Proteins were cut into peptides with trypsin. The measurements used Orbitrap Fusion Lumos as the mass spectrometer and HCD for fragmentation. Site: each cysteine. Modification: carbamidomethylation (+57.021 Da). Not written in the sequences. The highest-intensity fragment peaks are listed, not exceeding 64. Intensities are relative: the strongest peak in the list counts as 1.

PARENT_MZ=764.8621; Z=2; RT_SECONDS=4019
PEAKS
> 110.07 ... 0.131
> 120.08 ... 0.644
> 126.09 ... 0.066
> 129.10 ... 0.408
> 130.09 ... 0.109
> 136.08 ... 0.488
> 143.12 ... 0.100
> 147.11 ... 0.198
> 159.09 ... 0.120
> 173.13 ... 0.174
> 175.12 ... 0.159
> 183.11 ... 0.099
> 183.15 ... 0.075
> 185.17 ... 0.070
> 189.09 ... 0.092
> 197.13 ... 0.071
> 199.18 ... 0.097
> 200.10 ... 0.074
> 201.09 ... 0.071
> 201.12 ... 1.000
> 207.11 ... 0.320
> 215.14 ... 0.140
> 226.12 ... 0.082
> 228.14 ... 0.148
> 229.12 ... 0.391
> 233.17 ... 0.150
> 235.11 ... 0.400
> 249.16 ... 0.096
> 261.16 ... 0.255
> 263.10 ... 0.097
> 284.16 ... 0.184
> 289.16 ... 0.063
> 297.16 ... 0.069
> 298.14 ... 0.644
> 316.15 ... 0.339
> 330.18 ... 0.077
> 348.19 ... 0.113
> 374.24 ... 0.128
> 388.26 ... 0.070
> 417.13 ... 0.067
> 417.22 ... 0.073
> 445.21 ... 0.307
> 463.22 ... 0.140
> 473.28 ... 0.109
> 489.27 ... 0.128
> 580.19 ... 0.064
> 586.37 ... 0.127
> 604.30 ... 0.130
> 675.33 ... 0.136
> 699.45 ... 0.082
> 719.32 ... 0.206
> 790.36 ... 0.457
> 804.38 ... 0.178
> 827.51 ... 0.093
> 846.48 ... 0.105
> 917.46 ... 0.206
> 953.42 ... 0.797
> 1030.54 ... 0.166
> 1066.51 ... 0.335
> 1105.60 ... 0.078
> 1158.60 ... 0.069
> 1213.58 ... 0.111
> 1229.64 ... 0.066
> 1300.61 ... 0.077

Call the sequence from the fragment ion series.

Charge 2+ and m/z 764.8621 put the neutral mass of the precursor at 1527.710 Da.

y ions in order from the C-terminus, measured from water plus a proton (19.018):
y1 147.11: +128.09 = K
y2 261.16: +114.05 = N
y3 374.24: +113.08 = L/I
y4 489.27: +115.03 = D
y5 604.30: +115.03 = D
y6 719.32: +115.02 = D
y7 790.36: +71.04 = A
y8 953.42: +163.06 = Y
y9 1066.51: +113.09 = L/I
y10 1213.58: +147.07 = F
y11 1300.61: +87.03 = S
Step from the final y ion to the whole peptide (MH+): 228.11 = a gap (could be D + L/I, or E + V, or M + P, in either order)

The b ladder begins at 1.007 (a proton) and is read from the N-terminus:
b2 229.12: +228.11 = a gap (could be D + L/I, or E + V, or M + P, in either order)
b3 316.15: +87.03 = S
b4 463.22: +147.07 = F

From these steps alone: <gap 228.11>SFLYADDDLNK. L stands for leucine or isoleucine, which have the same mass.

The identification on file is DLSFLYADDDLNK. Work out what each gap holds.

DL accounts for the 228.11 gap (calc. 228.111).
Calculated mass 1527.709 Da; observed 1527.710 Da.

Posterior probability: 0.99
Fragment ions: a2 (201.12), y8 (953.42), imm(F) (120.08), b3-H2O (298.14), imm(Y) (136.08), y7 (790.36), y1-H2O (129.10), int SF (235.11), b2 (229.12), b3 (316.15), y9 (1066.51), int SF-CO (207.11), b4-H2O (445.21), y2 (261.16), y6 (719.32), y1 (147.11), int LN (228.14), b4 (463.22), y5 (604.30), y3 (374.24), y4 (489.27), int LSF (348.19), y10 (1213.58), y1-NH3 (130.09), y11 (1300.61), int LSF-H2O (330.18), int ADDD (417.13)